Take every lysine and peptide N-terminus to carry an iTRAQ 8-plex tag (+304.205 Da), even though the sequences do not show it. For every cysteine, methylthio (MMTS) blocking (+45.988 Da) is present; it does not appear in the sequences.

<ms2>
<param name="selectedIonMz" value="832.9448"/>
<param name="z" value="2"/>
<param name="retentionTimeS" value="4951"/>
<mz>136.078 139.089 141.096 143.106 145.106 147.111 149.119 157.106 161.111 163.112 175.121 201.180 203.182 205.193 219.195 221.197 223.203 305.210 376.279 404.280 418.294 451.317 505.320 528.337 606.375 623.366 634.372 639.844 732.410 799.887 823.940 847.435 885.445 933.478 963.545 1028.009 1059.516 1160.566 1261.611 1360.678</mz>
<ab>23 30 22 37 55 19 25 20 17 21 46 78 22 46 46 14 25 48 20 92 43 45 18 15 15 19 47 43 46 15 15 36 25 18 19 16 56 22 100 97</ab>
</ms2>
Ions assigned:
* 175.121 = y1
* 732.410 = y6
* 847.435 = y7
* 1059.516 = y9
* 1160.566 = y10
* 1261.611 = y11
* 404.280 = b1
* 505.320 = b2
* 606.375 = b3
* 933.478 = b6
* 823.940 = p-H2O^2
Candidate peptides:
#1 VTTPDDMILAER (prob. 99%)
Formula: C64[13C]7H121N18[15N]O24S | Precursor error: -0.4 ppm | Cleavages seen: 6 of 11 | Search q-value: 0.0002 | Protein match: 2-C-methyl-D-erythritol 4-phosphate cytidylyltransferase, chloroplastic (LLUT_LOCUS26940, A0AAV1XVV6) | Residues: 290-301 | Neutral mass: 1663.875 Da | Order not shown by the fragments: P4-D5, M7-E11

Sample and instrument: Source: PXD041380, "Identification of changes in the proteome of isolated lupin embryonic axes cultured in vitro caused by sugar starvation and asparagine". The study covers Lupinus albus and Lupinus mutabilis. Conditions of this sample: material: embryonic axes; time: 96 h in vitro culture; medium: Heller medium. The protein sample was treated with trypsin for digestion. Which instrument? Q Exactive.